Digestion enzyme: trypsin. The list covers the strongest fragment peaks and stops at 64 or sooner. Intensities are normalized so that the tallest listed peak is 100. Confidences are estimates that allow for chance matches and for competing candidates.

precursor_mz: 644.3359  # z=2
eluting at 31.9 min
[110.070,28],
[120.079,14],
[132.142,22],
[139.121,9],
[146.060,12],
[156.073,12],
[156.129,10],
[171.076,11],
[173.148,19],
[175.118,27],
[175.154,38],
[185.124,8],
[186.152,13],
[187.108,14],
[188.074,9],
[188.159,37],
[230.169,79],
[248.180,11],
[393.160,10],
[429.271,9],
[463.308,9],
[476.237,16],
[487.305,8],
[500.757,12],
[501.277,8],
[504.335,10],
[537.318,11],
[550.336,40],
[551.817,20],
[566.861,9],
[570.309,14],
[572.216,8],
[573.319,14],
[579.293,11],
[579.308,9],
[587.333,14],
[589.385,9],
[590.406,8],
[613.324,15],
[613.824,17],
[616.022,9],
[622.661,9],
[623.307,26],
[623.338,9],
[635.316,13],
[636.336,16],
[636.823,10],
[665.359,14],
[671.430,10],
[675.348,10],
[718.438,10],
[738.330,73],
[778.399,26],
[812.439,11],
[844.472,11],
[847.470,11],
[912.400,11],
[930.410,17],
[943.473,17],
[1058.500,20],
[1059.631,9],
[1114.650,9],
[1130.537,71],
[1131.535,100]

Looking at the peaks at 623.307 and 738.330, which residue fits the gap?
The gap is 115.023, which matches aspartate (D), residue mass 115.027.

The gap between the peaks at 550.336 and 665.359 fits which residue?
Subtraction gives 115.023, which matches the residue mass of aspartate (D) (115.027).

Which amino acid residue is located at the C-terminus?
K = lysine.

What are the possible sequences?
(tmt)-DMFDSSK(tmt)
Assignment confidence: confident
Could also be: n/a

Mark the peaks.
y2 463.308
y3 550.336
y4 665.359
y5 812.439
y6 943.473
b2 476.237
b3 623.307
b4 738.330
b6 912.400
Imm-F 120.079
tag ion 230.169

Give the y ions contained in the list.
y2, y3, y4, y5 and y6.